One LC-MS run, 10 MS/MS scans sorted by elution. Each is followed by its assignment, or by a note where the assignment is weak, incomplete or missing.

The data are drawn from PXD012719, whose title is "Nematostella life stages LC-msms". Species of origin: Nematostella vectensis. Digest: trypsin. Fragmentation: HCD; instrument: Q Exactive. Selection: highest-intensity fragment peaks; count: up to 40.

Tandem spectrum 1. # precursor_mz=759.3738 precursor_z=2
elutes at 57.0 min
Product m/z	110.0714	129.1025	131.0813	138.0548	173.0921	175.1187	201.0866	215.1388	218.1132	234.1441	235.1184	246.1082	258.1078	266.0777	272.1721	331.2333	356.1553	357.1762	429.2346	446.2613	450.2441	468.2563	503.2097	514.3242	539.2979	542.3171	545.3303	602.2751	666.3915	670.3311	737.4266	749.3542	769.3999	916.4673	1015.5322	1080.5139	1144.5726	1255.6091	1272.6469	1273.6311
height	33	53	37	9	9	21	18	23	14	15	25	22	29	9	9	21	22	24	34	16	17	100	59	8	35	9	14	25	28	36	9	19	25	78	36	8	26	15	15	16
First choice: (+57.02)-TSQEVFVMAPHSK, probability 0.70; alternatively something else, probability 0.30
Fragment annotation: 110.0714 = Imm-H, 129.1025 = y1-H2O, 131.0813 = a1, 218.1132 = a2, 234.1441 = y2, 235.1184 = internal PH, 246.1082 = b2, 258.1078 = internal QE, 356.1553 = b3-H2O, 357.1762 = internal QEV, 450.2441 = y4-H2O, 468.2563 = y4, 503.2097 = b4, 539.2979 = y5, 602.2751 = b5, 670.3311 = y6, 749.3542 = b6, 769.3999 = y7, 916.4673 = y8, 1015.5322 = y9, 1144.5726 = y10, 1255.6091 = y11-NH3, 1272.6469 = y11

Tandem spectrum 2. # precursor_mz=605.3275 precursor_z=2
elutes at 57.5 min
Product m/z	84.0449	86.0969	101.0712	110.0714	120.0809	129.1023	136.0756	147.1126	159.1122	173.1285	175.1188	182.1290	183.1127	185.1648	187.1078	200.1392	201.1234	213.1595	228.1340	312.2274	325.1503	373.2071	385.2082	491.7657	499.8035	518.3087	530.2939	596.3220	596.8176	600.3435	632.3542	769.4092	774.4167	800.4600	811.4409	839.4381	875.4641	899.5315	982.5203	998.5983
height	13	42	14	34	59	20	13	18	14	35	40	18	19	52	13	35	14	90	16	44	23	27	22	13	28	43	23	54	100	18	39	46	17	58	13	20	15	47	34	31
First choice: QVNVHNPFVR, probability 0.99
Fragment annotation: 84.0449 = Imm-Q-NH3, 101.0712 = a1, 110.0714 = Imm-H, 120.0809 = Imm-F, 175.1188 = y1, 200.1392 = a2, 228.1340 = b2, 325.1503 = b3-NH3, 385.2082 = y6++, 491.7657 = y8++, 518.3087 = y4, 596.3220 = prec-H2O++, 596.8176 = prec-NH3++, 632.3542 = y5, 769.4092 = y6, 982.5203 = y8

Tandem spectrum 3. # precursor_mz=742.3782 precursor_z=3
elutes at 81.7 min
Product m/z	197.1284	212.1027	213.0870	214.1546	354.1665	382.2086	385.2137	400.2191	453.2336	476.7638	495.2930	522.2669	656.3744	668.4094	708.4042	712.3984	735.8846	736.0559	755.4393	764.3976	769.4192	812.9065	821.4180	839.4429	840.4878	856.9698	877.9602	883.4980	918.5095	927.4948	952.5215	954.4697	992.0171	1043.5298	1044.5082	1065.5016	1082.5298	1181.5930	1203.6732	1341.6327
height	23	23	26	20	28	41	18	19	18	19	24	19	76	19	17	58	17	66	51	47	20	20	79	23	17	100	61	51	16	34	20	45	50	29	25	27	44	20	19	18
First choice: RLGLSEVQC(+57.02)VQDMYNGVKK as its M+1 isotope, probability 0.90
Fragment annotation: 522.2669 = b9++, 656.3744 = b6, 708.4042 = y6, 755.4393 = b7, 839.4429 = y7, 883.4980 = b8, 954.4697 = y8, 1043.5298 = b9, 1065.5016 = y9-NH3, 1082.5298 = y9, 1181.5930 = y10, 1341.6327 = y11

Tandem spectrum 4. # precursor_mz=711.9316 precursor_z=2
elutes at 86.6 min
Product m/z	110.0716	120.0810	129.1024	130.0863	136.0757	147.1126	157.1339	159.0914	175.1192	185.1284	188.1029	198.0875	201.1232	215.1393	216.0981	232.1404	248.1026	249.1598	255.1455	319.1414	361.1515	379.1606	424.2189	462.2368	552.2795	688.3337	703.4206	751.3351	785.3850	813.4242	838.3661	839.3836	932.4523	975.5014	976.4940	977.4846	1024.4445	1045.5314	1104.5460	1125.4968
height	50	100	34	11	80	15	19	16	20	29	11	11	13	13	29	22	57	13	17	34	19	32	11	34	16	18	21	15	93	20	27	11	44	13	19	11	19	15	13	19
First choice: none found

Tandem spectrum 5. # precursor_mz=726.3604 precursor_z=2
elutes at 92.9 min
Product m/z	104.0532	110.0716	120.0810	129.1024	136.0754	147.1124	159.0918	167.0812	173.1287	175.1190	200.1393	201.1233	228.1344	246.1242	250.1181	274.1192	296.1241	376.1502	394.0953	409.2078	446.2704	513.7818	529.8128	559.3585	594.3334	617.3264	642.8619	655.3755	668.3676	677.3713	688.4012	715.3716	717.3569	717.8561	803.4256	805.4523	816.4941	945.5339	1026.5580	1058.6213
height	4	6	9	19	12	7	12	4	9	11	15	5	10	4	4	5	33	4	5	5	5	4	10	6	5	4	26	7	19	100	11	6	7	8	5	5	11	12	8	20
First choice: NLMEGVEC(+57.02)SLVAK as its M+2 isotope, probability 0.40; alternatively something else, probability 0.60
Fragment annotation: 104.0532 = Imm-M, 129.1024 = y1-H2O, 147.1124 = y1, 200.1393 = a2, 201.1233 = y2-NH3, 228.1344 = b2, 677.3713 = y6

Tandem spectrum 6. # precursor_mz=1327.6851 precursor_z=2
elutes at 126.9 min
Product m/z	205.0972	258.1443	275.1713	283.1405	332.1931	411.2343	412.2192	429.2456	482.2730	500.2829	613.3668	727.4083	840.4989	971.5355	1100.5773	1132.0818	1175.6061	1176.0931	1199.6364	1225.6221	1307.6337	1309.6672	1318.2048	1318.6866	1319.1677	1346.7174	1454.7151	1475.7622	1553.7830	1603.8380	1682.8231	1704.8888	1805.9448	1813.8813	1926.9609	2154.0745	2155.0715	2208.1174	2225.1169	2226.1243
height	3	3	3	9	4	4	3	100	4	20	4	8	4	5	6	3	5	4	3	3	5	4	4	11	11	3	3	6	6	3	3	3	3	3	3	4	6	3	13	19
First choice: GFVSTGGLETTKEFVEMLNLAPGQK as its M+1 isotope, probability 0.99
Fragment annotation: 205.0972 = b2, 258.1443 = y2-NH3, 275.1713 = y2, 283.1405 = internal PGQ, 332.1931 = y3, 411.2343 = y4-H2O, 412.2192 = y4-NH3, 429.2456 = y4, 500.2829 = y5, 613.3668 = y6, 727.4083 = y7, 840.4989 = y8, 971.5355 = y9, 1100.5773 = y10, 1132.0818 = y21++, 1175.6061 = y22++, 1199.6364 = y11, 1307.6337 = b13, 1346.7174 = y12, 1454.7151 = b14, 1475.7622 = y13, 1553.7830 = b15, 1603.8380 = y14, 1682.8231 = b16, 1704.8888 = y15, 1805.9448 = y16, 1813.8813 = b17, 1926.9609 = b18, 2154.0745 = b20, 2155.0715 = b20 isotope, 2225.1169 = b21, 2226.1243 = b21 isotope

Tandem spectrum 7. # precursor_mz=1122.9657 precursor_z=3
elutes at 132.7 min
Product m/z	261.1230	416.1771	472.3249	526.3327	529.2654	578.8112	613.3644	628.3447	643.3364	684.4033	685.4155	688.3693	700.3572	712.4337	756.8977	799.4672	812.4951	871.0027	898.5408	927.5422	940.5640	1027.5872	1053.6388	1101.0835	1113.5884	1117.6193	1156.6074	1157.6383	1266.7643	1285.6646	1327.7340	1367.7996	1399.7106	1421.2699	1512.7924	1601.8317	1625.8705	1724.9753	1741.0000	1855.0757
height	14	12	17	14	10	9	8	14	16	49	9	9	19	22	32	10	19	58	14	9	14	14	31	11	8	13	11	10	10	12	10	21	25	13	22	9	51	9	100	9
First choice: KGQVLSVSVEEENIIPYITNVLQKPDLALR as its M+1 isotope, probability 0.99
Fragment annotation: 261.1230 = internal PY, 472.3249 = y4, 526.3327 = b5, 578.8112 = b11++, 613.3644 = b6, 643.3364 = b12++, 684.4033 = y6, 688.3693 = internal PYITNV, 700.3572 = b13++, 712.4337 = b7, 756.8977 = b14++, 799.4672 = b8, 812.4951 = y7, 871.0027 = y15++, 898.5408 = b9, 927.5422 = y16++, 940.5640 = y8, 1027.5872 = b10, 1053.6388 = y9, 1156.6074 = b11, 1266.7643 = y11, 1285.6646 = b12, 1327.7340 = y23++, 1367.7996 = y12, 1399.7106 = b13, 1512.7924 = b14, 1625.8705 = b15, 1741.0000 = y15

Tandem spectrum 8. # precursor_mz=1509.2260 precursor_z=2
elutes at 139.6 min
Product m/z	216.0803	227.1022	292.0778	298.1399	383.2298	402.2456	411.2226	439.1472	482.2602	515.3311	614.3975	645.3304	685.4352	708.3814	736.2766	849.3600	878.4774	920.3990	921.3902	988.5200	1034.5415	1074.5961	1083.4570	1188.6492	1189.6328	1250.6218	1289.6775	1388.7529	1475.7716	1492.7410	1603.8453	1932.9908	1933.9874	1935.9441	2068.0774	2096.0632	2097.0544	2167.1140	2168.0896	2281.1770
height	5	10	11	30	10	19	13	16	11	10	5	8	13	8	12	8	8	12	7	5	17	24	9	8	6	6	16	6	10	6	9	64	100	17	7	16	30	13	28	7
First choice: C(+57.02)MFPEAIAYPTMQSVTNPYEAVIGGIR as its M+2 isotope, probability 0.99
Fragment annotation: 227.1022 = internal PE, 292.0778 = b2, 298.1399 = internal PEA, 402.2456 = y4, 411.2226 = internal PEAI, 439.1472 = b3, 482.2602 = internal PEAIA, 515.3311 = y5, 614.3975 = y6, 685.4352 = y7, 736.2766 = b6, 849.3600 = b7, 920.3990 = b8, 1074.5961 = y10, 1083.4570 = b9, 1188.6492 = y11, 1289.6775 = y12, 1388.7529 = y13, 1475.7716 = y14, 1603.8453 = y15, 1932.9908 = y18, 1933.9874 = y18 isotope, 2096.0632 = y19, 2097.0544 = y19 isotope, 2167.1140 = y20

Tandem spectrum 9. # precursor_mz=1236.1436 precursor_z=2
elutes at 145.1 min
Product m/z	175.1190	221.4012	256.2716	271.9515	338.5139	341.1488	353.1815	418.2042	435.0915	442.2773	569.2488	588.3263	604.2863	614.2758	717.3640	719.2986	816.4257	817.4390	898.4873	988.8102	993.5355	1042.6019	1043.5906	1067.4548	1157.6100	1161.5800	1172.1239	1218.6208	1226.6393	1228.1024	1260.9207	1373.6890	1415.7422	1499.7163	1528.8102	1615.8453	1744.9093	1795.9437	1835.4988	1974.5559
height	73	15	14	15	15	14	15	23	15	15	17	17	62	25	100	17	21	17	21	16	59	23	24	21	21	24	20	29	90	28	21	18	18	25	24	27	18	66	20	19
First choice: EQLDQLQSGWKDLLVLWENR as its M+1 isotope, probability 0.90; alternatively EQLDQLQ(+0.98)SGWKDLLVLWENR, probability 0.10
Fragment annotation under the best match: 175.1190 = y1, 353.1815 = b3-H2O, 418.2042 = y3, 604.2863 = y4, 614.2758 = b5, 717.3640 = y5, 816.4257 = y6, 1042.6019 = y8, 1157.6100 = y9, 1226.6393 = prec-H2O++, 1528.8102 = y12, 1615.8453 = y13

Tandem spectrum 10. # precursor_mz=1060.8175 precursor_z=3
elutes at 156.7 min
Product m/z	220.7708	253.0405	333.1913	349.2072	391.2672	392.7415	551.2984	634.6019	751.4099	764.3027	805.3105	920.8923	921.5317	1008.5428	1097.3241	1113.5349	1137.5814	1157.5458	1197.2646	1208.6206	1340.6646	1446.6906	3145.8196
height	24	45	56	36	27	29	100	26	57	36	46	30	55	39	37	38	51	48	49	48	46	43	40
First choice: WC(+57.02)AC(+57.02)NIYSTQNEVAAAMAESGLSIFAWK as its M+2 isotope, probability 0.70; alternatively WC(+57.02)AC(+57.02)NIYSTQN(+0.98)EVAAAMAESGLSIFAWK as its M+1 isotope, probability 0.15; alternatively something else, probability 0.15
Fragment annotation under the best match: 333.1913 = y2, 551.2984 = y4, 751.4099 = y6, 805.3105 = b6, 921.5317 = y8, 1008.5428 = y9, 1137.5814 = y10, 1208.6206 = y11